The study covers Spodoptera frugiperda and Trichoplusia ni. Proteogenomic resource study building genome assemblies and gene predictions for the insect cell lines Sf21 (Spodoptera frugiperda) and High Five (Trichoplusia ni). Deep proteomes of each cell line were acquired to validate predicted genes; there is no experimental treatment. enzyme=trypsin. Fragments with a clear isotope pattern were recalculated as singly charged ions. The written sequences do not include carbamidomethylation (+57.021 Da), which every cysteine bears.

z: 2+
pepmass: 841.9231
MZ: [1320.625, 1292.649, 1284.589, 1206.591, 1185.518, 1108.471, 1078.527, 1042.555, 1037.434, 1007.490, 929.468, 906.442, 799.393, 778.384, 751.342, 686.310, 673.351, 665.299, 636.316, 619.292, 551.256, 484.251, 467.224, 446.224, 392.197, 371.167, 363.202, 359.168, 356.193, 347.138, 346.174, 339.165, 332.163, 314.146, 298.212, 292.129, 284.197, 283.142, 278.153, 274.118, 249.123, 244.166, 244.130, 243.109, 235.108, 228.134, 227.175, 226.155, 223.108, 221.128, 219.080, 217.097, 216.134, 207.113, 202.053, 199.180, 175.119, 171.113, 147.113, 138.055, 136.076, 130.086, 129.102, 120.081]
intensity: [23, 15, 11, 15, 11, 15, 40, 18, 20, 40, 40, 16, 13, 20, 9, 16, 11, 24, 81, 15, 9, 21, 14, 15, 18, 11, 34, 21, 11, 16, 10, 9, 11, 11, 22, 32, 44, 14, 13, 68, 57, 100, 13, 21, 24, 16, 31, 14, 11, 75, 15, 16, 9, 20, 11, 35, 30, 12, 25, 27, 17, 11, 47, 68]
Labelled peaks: 120.08 immonium F, 129.10 y1-H2O, 130.09 y1-NH3, 136.08 immonium Y, 147.11 y1, 207.11 a2, 217.10 b2-H2O, 226.16 y2-H2O, 235.11 b2, 244.13 internal SGV, 244.17 y2, 274.12 b3-H2O, 292.13 b3, 314.15 internal AQN, 356.19 internal QNI, 371.17 internal GAQN, 446.22 y4, 673.35 y6, 929.47 y9, 1042.56 y10, 1292.65 y12
Proposed peptide: FSGVSYLGAQNISDPK, 99%
Modified residues: none
Calculated mass: 1681.8312 Da
Error: +0.3 ppm
Matched intensity: 38%
Backbone bonds with an ion: 9 of 15
Measured neutral mass: 1681.832 Da
Stretches of unproven order: F1-S2, S5-Y6, G8-Q10, N11-I12, S13-D14